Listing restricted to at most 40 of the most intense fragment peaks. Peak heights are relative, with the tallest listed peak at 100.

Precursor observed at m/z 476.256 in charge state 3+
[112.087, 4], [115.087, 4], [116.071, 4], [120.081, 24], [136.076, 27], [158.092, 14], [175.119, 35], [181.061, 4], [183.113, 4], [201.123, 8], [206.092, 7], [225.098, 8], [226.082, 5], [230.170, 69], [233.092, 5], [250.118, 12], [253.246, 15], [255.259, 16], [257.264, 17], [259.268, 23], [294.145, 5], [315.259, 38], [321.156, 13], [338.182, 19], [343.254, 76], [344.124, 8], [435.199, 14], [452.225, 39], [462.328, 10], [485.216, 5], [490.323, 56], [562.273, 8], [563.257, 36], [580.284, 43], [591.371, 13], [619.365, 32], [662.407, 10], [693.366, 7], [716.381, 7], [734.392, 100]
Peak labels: 175.12 -> y1 +R, 338.18 -> y2 +Y, 452.23 -> y3 +N, 580.28 -> y4 +Q, 693.37 -> y5 +L, 343.25 -> b1 +[TMT6plex]-I, 490.32 -> b2 +F, 619.37 -> b3 +E, 734.39 -> b4 +N[Deamidated], 158.09 -> y1-NH3, 321.16 -> y2-NH3, 435.20 -> y3-NH3, 562.27 -> y4-H2O, 563.26 -> y4-NH3, 716.38 -> b4-H2O, 315.26 -> a1, 462.33 -> a2, 591.37 -> a3, 112.09 -> imm R-NH3, 120.08 -> imm F, 136.08 -> imm Y, 230.17 -> intact tag
Sequence: [TMT6plex]-IFEN[Deamidated]LQNYR (prob. 0.50); alternatively [TMT6plex]-LFEN[Deamidated]LQNYR (prob. 0.50)
Measured neutral mass: 1425.746 Da

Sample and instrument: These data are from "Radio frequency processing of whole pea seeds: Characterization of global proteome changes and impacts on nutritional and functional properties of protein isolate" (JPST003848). The biological source of the sample is Lathyrus oleraceus subsp. oleraceus. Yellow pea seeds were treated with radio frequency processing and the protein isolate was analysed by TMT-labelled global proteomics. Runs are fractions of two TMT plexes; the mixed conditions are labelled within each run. The sample: material: seed protein isolate. Digest: trypsin. Mass spectrometer: Q Exactive.